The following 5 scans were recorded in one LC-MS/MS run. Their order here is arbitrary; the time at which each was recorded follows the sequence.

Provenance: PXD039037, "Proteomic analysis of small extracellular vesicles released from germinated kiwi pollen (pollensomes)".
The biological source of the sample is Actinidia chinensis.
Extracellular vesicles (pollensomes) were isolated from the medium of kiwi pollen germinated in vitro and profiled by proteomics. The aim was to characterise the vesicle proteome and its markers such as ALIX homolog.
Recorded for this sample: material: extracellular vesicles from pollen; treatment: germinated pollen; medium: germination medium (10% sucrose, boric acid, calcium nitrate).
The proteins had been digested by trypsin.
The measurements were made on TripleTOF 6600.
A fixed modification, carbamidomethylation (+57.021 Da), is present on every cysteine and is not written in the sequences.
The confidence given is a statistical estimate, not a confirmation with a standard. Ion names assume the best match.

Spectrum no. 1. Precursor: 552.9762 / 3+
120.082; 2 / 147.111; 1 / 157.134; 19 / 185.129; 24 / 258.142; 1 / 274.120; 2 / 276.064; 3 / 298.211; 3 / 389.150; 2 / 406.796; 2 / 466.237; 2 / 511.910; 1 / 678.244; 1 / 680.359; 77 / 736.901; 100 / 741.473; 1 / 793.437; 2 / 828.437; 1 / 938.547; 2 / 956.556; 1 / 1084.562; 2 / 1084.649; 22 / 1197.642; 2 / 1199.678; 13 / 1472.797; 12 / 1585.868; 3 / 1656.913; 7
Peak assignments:
y1 +K: 147.111
y6: 741.473
y9 +PVF: 1084.649
y10 +D: 1199.678
y11++ +C: 680.359
y12 +L: 1472.797
y12++: 736.901
y13 +L: 1585.868
y13++: 793.437
b2 +AL: 185.129
b3 +L: 298.211
y2-H2O: 258.142
a2: 157.134
precursor: 1656.913
int(LC): 274.120
int(CD): 276.064
int(LCD): 389.150
Imm-F: 120.082
Top candidate: ALLCDPVFRPLVEK
Assignment confidence: 0.99
Elution time: 35.3 minutes

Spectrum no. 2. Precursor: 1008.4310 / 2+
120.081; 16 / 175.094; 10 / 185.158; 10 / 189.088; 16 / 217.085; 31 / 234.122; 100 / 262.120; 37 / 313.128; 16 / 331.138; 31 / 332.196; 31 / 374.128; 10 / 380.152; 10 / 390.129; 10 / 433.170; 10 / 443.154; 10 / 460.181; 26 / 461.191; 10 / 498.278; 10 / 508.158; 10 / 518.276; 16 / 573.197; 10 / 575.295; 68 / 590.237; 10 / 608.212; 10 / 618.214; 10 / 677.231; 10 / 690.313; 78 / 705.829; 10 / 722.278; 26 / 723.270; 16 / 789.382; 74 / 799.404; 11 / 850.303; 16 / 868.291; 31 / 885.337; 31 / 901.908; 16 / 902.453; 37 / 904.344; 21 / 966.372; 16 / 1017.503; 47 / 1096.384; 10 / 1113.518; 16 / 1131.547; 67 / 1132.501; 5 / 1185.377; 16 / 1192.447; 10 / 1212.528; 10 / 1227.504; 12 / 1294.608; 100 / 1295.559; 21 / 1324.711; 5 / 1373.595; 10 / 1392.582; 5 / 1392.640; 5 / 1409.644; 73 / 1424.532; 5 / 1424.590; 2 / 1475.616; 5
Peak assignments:
y3 +NAK: 332.196
y4 +W: 518.276
y5 +G: 575.295
y6 +D: 690.313
y7 +V: 789.382
y9 +DI: 1017.503
y10 +N: 1131.547
y11 +Y: 1294.608
y12 +D: 1409.644
b2 +NF: 262.120
b7: 885.337
b10 +NDI: 1227.504
y10-H2O: 1113.518
b3-H2O: 331.138
b4-H2O: 460.181
b7-NH3: 868.291
b9-H2O: 1096.384
b12-NH3: 1424.532
a2: 234.122
int(SE-CO): 189.088
int(SE): 217.085
Imm-F: 120.081
Top candidate: NFSEEDYNDIVDGWNAK
Assignment confidence: 0.99
Elution time: 35.1 minutes

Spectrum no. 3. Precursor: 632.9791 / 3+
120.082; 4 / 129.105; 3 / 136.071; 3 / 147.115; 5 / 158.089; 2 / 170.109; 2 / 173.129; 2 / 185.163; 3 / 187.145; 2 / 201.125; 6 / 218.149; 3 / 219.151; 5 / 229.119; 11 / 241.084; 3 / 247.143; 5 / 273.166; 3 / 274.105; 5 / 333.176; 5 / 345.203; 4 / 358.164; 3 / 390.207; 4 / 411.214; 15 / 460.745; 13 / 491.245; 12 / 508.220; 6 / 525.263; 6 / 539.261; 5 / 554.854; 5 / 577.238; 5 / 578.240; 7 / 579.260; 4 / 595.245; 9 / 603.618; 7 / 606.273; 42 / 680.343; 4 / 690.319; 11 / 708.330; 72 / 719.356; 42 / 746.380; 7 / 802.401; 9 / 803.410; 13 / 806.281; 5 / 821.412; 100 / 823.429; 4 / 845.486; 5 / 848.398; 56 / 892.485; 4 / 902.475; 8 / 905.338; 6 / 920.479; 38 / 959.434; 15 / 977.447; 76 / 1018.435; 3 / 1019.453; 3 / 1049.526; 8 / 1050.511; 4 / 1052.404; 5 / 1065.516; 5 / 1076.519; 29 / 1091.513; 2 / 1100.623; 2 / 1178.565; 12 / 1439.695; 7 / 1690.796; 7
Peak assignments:
y1 +K: 147.115
y2 +A: 218.149
y3 +D: 333.176
y5 +TG: 491.245
y6 +D: 606.273
y7 +I: 719.356
y8 +E: 848.398
y9 +E: 977.447
y10 +V: 1076.519
b5: 508.220
b6 +S: 595.245
b7 +L: 708.330
b8 +L: 821.412
b8++: 411.214
b9 +V: 920.479
b9++: 460.745
b10 +E: 1049.526
b10++: 525.263
b11 +E: 1178.565
y2-NH3: 201.125
y3-H2O++: 158.089
y9-H2O: 959.434
b6-H2O: 577.238
b7-H2O: 690.319
b8-H2O: 803.410
b9-H2O: 902.475
a9: 892.485
int(VE): 229.119
int(SAD): 274.105
Top candidate: HPSADSLLVEEIDTGDAK
Assignment confidence: 0.99
Elution time: 31.3 minutes

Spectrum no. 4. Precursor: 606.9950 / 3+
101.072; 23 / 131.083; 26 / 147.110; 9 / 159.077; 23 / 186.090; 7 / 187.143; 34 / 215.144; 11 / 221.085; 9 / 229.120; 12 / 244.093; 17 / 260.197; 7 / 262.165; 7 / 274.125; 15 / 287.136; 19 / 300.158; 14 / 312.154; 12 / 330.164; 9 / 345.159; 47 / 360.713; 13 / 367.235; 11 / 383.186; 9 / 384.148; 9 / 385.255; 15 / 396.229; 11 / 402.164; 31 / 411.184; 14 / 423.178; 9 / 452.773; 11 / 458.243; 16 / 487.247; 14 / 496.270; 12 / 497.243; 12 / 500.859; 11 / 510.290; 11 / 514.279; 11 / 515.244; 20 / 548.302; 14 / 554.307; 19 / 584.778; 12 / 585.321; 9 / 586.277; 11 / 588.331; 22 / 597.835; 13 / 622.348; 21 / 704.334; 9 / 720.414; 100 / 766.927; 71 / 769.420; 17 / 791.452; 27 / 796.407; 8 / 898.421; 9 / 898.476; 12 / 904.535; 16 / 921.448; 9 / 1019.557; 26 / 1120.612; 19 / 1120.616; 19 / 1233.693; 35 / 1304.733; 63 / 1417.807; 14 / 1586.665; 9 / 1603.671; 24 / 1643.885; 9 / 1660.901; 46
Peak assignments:
y3 +PIR: 385.255
y6 +PTH: 720.414
y6++: 360.713
y7 +A: 791.452
y7++: 396.229
y8 +L: 904.535
y8++: 452.773
y9 +D: 1019.557
y9++: 510.290
y10 +T: 1120.612
y11 +L: 1233.693
y12 +A: 1304.733
y13 +I: 1417.807
y14++ +D: 766.927
y15 +Q: 1660.901
y15+++: 554.307
b2 +SA: 159.077
b3 +Q: 287.136
b4 +D: 402.164
b5 +I: 515.244
b6 +A: 586.277
y15-NH3: 1643.885
b4-H2O: 384.148
b5-H2O: 497.243
b9-NH3: 898.421
a2: 131.083
int(DI): 229.120
int(QD): 244.093
int(LTD-H2O): 312.154
int(LTD): 330.164
Imm-Q: 101.072
Top candidate: SAQDIALTDLAPTHPIR
Assignment confidence: 0.99
Elution time: 31.4 minutes

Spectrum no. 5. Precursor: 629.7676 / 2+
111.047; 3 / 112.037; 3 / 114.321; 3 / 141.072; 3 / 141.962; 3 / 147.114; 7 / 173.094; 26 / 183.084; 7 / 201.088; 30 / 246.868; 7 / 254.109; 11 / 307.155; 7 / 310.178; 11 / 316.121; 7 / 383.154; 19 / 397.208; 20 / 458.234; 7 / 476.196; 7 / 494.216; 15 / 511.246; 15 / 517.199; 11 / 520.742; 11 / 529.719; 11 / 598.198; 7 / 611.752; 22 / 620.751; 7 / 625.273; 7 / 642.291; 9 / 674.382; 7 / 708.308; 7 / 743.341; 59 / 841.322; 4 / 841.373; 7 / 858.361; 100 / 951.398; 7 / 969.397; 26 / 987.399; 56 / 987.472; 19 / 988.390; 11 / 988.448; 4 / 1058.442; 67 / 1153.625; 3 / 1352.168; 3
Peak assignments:
y1 +K: 147.114
y2 +Y: 310.178
y3 +S: 397.208
y4 +N: 511.246
y5 +M: 642.291
y6 +T: 743.341
y7 +D: 858.361
y8 +E: 987.399
y8++: 494.216
y9 +A: 1058.442
y9++: 529.719
b2 +EA: 201.088
y5-NH3: 625.273
y8-H2O: 969.397
b3-H2O: 254.109
b4-H2O: 383.154
a2: 173.094
precursor-H2O++: 620.751
Top candidate: EAAEDTMNSYK
Assignment confidence: 0.99
Elution time: 18.7 minutes